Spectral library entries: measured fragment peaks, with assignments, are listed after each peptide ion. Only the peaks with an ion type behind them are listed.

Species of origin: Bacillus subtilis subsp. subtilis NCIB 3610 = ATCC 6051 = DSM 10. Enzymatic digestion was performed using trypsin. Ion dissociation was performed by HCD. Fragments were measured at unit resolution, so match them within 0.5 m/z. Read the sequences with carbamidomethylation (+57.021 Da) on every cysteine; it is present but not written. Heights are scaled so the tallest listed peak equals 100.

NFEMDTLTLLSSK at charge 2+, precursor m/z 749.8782
• 217.13 — 18 y2-17
• 234.18 — 100 y2 or a2
• 245.09 — 14 b2-17
• 262.09 — 48 b2
• 321.21 — 27 y3
• 373.06 — 6 b3-18
• 374.11 — 10 b3-17
• 391.15 — 38 b3
• 392.17 — 6 b3 isotope
• 416.24 — 4 y4-18
• 434.26 — 19 y4
• 435.17 — 3 y4 isotope
• 547.24 — 13 y5
• 619.12 — 5 b5-18
• 630.41 — 4 y6-18
• 637.21 — 4 b5
• 648.30 — 21 y6
• 649.25 — 3 y6 isotope
• 761.35 — 13 y7
• 862.37 — 14 y8
• 863.50 — 6 y8 isotope
• 977.49 — 29 y9
• 978.53 — 9 y9 isotope
• 1090.47 — 4 y10-18
• 1108.58 — 34 y10
• 1109.57 — 15 y10 isotope
Confidence in the match: secure, 99%

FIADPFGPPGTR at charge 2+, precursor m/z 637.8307
• 261.25 — 24 b2
• 332.30 — 5 b3
• 414.90 — 16 y8^2
• 430.32 — 3 y4
• 447.26 — 7 b4
• 472.58 — 2 y9^2
• 510.27 — 3 y5-17
• 527.48 — 15 y5
• 544.41 — 1 b5
• 567.28 — 2 y6-17
• 584.45 — 24 y6
• 731.52 — 11 y7
• 811.61 — 3 y8-17
• 828.63 — 100 y8
• 943.37 — 9 y9
• 944.40 — 4 y9 isotope
• 1014.49 — 31 y10
• 1015.61 — 9 y10 isotope
Confidence in the match: secure, 99%